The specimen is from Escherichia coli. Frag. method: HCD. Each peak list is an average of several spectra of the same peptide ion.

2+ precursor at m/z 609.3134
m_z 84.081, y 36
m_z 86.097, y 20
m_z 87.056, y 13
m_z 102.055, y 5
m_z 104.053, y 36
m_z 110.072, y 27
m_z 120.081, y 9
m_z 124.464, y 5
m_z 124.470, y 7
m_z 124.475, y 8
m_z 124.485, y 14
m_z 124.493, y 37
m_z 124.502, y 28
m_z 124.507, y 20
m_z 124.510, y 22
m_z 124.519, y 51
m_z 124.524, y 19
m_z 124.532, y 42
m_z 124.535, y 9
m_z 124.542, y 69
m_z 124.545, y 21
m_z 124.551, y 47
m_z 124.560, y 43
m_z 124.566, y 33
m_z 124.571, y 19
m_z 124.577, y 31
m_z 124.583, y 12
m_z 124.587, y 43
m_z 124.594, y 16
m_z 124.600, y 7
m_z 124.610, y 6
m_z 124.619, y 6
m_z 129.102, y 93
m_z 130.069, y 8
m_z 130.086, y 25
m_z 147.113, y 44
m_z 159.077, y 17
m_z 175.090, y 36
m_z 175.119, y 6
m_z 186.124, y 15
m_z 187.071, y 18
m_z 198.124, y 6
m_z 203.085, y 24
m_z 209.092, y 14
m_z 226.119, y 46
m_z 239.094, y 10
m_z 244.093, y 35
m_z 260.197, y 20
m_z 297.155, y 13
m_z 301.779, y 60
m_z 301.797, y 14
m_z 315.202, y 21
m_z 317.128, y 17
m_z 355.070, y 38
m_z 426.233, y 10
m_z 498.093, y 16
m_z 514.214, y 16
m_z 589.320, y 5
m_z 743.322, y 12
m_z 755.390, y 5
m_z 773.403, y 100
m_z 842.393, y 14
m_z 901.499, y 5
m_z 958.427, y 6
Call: MANKPSAEELK, 0.99
Modifications: none; Theoretical neutral mass: 1216.6122 Da; Intensity explained: 33%; Bonds covered: 6 of 10; Protein's organism: Escherichia coli
Labelled peaks: immonium K-NH3 84.081; immonium L/I 86.097; immonium N 87.056; immonium E 102.055; immonium M 104.053; y1-H2O+ 129.102; y1-NH3+ 130.086; y1+ 147.113; a2+ 175.090; b2+ 203.085; y2+ 260.197; b3+ 317.128; int PSAEE 514.214; y5+ 589.320; y7-H2O+ 755.390; y7+ 773.403; y8+ 901.499; b9+ 958.427